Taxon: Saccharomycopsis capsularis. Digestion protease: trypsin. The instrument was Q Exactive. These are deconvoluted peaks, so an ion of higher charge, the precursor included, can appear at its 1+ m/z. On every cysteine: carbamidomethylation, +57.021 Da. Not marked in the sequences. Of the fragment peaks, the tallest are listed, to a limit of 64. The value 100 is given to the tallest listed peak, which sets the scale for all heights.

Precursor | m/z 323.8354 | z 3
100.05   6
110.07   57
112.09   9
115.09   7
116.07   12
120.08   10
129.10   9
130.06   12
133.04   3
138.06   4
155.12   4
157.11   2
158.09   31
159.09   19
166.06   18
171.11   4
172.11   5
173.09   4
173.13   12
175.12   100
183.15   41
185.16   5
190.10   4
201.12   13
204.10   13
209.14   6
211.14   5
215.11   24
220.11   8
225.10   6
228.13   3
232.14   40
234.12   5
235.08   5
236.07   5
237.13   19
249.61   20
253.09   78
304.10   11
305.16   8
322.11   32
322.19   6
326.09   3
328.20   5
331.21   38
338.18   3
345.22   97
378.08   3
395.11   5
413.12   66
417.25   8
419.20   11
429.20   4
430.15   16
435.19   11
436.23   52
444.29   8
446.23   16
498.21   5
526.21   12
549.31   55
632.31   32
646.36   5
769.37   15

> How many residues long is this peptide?
A total of 8 residues.

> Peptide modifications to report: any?
Negative.

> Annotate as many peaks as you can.
175.12 y1 +R, 232.14 y2 +G, 345.22 y3 +I, 444.29 y4 +V, 253.09 b2 +DH, 413.12 b3 +C, 526.21 b4 +I, 157.11 y1-H2O, 158.09 y1-NH3, 215.11 y2-NH3, 328.20 y3-NH3, 235.08 b2-H2O, 395.11 b3-H2O, 225.10 a2, 498.21 a4, 171.11 IG internal, 110.07 Imm-H, 112.09 Imm-R-NH3, 133.04 Imm-C(cam)

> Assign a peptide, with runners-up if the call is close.
DHCIVIGR
ID confidence: 99%

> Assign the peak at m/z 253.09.
Peak at m/z 253.09, assigned b2: the first 2 residues (DH), charge 1+.